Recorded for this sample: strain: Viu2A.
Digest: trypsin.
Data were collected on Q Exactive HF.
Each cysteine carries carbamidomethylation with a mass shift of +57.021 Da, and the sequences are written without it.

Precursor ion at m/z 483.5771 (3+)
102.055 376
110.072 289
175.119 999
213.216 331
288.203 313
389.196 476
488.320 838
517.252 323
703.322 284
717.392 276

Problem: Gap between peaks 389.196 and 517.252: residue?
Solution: The spacing comes out at 128.056. That corresponds to glutamine (Q), residue mass 128.059.

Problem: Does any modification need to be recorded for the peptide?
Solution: No, none to report.

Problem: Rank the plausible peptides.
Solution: RTMQADEESIIR - 0.99

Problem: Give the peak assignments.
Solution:
| m/z | ion |
|---|---|
| 175.119 | y1 +R |
| 288.203 | y2 +I |
| 488.320 | y4 +SI |
| 389.196 | b3 +RTM |
| 517.252 | b4 +Q |
| 703.322 | b6 +AD |
| 102.055 | imm. E |

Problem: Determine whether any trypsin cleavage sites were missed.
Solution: Missed cleavages: 1; C-terminal to R1.

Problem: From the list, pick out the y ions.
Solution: y1, y2 and y4.

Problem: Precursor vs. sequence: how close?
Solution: The deviation from the calculated m/z of 483.5769 is +0.4 ppm.

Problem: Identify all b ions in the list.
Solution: b3, b4 and b6.